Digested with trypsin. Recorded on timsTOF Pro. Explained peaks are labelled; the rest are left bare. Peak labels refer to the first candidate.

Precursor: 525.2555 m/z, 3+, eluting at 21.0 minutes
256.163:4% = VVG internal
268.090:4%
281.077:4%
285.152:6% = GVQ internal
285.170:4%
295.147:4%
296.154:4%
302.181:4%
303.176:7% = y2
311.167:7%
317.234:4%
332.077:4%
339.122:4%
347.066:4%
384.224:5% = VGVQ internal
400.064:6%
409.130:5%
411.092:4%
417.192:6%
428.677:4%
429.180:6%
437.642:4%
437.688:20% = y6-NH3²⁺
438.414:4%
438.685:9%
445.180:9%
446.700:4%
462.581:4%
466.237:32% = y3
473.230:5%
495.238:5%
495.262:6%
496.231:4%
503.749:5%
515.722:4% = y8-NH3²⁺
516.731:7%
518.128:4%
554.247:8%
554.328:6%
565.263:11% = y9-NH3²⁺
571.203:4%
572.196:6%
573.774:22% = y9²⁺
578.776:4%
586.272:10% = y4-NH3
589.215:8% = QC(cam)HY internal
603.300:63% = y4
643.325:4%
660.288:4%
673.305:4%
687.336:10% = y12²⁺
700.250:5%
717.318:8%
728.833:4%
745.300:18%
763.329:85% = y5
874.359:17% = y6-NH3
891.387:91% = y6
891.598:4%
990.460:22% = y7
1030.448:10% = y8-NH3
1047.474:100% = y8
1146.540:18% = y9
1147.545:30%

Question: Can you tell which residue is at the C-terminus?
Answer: Arginine, R.

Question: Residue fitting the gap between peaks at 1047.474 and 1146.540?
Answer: Between the peaks lies a gap of 99.066, matching valine (V), for which the residue mass is 99.068.

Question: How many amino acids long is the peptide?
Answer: The peptide has 14 residues.

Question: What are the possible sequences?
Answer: AEGAVVGVQC(cam)HYQR
Probability: 99%
Next best: n/a